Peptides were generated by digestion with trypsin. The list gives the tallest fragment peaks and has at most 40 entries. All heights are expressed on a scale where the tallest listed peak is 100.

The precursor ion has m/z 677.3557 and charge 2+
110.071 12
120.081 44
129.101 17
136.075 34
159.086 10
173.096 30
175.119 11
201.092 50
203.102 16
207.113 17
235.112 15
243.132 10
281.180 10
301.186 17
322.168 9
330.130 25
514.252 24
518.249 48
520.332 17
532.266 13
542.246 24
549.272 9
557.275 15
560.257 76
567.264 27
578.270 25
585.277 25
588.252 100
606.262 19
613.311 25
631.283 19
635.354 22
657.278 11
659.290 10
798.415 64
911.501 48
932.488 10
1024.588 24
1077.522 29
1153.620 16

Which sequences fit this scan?
AEELLYDVVFR, probability 99%

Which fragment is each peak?
175.119 y1 +R
520.332 y4 +VVF
635.354 y5 +D
798.415 y6 +Y
911.501 y7 +L
1024.588 y8 +L
1153.620 y9 +E
330.130 b3 +AEE
120.081 F immonium
136.075 Y immonium

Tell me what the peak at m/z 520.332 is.
m/z 520.332: y4, the last 4 residues (VVFR), charge 1+.